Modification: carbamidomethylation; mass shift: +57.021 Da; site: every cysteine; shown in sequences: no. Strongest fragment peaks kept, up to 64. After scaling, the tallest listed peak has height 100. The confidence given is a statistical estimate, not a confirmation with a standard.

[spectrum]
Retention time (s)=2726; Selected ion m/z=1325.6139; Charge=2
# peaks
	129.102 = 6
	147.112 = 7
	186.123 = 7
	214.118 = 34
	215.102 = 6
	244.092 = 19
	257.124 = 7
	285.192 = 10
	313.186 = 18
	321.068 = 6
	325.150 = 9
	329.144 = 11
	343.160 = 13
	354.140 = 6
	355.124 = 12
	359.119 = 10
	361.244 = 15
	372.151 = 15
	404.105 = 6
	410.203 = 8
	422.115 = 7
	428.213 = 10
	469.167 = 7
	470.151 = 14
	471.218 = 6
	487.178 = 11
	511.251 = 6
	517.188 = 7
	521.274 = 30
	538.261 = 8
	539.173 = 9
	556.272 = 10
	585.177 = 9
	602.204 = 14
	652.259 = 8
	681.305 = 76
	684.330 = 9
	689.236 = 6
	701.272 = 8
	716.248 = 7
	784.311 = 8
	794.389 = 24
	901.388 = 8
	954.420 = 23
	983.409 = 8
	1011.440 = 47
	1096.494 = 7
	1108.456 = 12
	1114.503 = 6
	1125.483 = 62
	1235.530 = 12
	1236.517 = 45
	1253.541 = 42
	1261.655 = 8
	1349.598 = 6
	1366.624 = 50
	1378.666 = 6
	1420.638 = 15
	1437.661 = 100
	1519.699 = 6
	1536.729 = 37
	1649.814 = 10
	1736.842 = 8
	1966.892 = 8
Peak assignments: 129.10 y1-H2O, 147.11 y1, 186.12 a3, 214.12 b3, 215.10 int. VD, 244.09 int. DQ, 257.12 int. QQ, 285.19 a4, 313.19 b4, 321.07 int. CC, 343.16 int. VDQ, 359.12 int. QDD, 361.24 y3, 372.15 int. DQQ, 404.11 int. CCT-H2O, 410.20 b5-H2O, 422.12 int. CCT, 428.21 b5, 471.22 int. VDQQ, 487.18 int. DQQD, 521.27 y4, 538.26 b6-H2O, 556.27 b6, 681.31 y5, 684.33 b7, 794.39 y6, 954.42 y7, 983.41 b10-H2O, 1011.44 y8, 1096.49 b11-H2O, 1108.46 y9-NH3, 1114.50 b11, 1125.48 y9, 1235.53 y10-H2O, 1236.52 y10-NH3, 1253.54 y10, 1349.60 y11-NH3, 1366.62 y11, 1420.64 y12-NH3, 1437.66 y12, 1519.70 y13-NH3, 1536.73 y13, 1649.81 y14, 1736.84 y15, 1966.89 y17
ID: GGVVDQQDDSLVALQNGCICCTLK (0.99)
Modifications: only the fixed ones
Chemical formula: C107H180N32O40S3
Calculated monoisotopic mass: 2649.2197 Da
Mass error: -2.4 ppm
Backbone bonds with an ion: 19 of 23
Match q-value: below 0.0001
Order taken from the database: G1-V3, T22-L23

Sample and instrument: The specimen is from Prevotella intermedia ATCC 25611 = DSM 20706. The proteins had been digested by trypsin. Measurements were performed with Orbitrap Fusion Lumos as the instrument.